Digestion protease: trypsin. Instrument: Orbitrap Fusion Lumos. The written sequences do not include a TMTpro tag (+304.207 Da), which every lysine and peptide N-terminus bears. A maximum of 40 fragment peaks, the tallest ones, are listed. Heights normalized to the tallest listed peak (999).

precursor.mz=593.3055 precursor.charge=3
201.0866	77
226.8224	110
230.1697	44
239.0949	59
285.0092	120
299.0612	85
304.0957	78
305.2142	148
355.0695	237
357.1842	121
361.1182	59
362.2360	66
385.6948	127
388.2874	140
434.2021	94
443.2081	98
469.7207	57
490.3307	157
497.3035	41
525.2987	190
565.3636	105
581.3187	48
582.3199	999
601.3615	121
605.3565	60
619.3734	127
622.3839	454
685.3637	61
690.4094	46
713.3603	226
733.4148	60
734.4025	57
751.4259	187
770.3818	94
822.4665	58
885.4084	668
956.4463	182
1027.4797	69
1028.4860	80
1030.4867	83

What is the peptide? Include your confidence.
GYGMGDAAEGKN
Match confidence: 0.99

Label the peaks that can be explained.
565.3636 = y2 | 622.3839 = y3 | 751.4259 = y4 | 822.4665 = y5 | 362.2360 = b1 | 525.2987 = b2 | 582.3199 = b3 | 713.3603 = b4 | 770.3818 = b5 | 885.4084 = b6 | 956.4463 = b7 | 1027.4797 = b8 | 605.3565 = y3-17 | 733.4148 = y4-18 | 734.4025 = y4-17 | 497.3035 = a2 | 685.3637 = a4 | 201.0866 = int(AE) | 304.0957 = int(MGD) | 361.1182 = int(GMGD) | 490.3307 = int(GK) | 601.3615 = int(EGK-18) | 619.3734 = int(EGK) | 690.4094 = int(AEGK) | 305.2142 = whole tag | 1028.4860 = b8 13C

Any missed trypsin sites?
The number of missed sites is 1: after K11.

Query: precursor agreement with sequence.
Since the calculated m/z is 593.3060, the error works out to -0.8 ppm.

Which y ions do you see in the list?
y2, y3, y4 and y5.